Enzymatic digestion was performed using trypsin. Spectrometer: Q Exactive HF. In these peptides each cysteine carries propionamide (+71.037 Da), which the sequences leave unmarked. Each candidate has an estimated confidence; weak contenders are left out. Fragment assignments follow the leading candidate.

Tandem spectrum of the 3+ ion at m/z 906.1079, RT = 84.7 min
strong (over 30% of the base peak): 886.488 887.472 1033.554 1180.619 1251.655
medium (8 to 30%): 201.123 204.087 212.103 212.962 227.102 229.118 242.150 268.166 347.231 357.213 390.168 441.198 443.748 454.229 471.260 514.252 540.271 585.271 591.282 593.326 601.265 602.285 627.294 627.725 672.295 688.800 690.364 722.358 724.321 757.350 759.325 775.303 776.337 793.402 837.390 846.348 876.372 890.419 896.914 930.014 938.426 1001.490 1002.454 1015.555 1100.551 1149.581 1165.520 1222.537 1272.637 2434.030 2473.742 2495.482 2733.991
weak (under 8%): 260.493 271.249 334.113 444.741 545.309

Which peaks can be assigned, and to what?
y3 +SIK 347.231
y6 +DEV 690.364
y8 +PV 886.488
y8(2+) 443.748
y9 +F 1033.554
y10 +F 1180.619
y11 +A 1251.655
b4 357.213
b5 +N 471.260
b6 +M 602.285
b7 +C 776.337
b9 +PE 1002.454
b10 +Y 1165.520
b11 +G 1222.537
y9-H2O 1015.555
b3-H2O 268.166
b5-NH3 454.229
b6-NH3 585.271
b7-NH3 759.325
int. SI 201.123
int. PE 227.102
int. EV 229.118
int. PEY 390.168
int. PVDE 441.198
int. PVDEVS 627.294

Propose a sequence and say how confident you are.
ATIANMCPEYGATAAFFPVDEVSIK, probability 0.99